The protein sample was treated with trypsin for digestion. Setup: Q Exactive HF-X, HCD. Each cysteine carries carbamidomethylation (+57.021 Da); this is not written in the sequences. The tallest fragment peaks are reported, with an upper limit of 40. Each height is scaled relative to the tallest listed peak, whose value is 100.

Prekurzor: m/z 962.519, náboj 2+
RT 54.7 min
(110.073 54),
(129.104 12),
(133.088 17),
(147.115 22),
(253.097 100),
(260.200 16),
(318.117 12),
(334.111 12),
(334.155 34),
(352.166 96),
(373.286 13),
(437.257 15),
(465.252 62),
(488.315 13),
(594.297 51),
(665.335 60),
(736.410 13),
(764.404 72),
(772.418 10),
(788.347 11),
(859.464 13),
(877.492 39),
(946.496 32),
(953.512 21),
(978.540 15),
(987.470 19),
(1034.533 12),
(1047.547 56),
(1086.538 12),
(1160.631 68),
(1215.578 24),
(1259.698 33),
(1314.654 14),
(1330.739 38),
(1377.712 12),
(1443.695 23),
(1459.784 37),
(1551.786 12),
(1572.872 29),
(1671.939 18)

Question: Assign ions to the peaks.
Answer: Imm-H (110.073) | y1-H2O (129.104) | y1 (147.115) | b2 (253.097) | y2 (260.200) | b3-H2O (334.155) | b3 (352.166) | y3 (373.286) | a4 (437.257) | b4 (465.252) | y4 (488.315) | b5 (594.297) | b6 (665.335) | a7 (736.410) | b7 (764.404) | y7 (859.464) | b8 (877.492) | y8 (946.496) | precursor-H2O 2+ (953.512) | b9 (978.540) | y9 (1047.547) | y10 (1160.631) | y11 (1259.698) | y12 (1330.739) | y13 (1459.784) | y14 (1572.872) | y15 (1671.939)

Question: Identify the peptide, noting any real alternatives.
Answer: HDVIEAVLTSNQEDLIK 99%
Likely co-fragmented peptide: GNPTIEVEVYTESGAFGR [z=2] - y9 (987.470) | y10 (1086.538) | y11 (1215.578) | y12 (1314.654) | y13 (1443.695)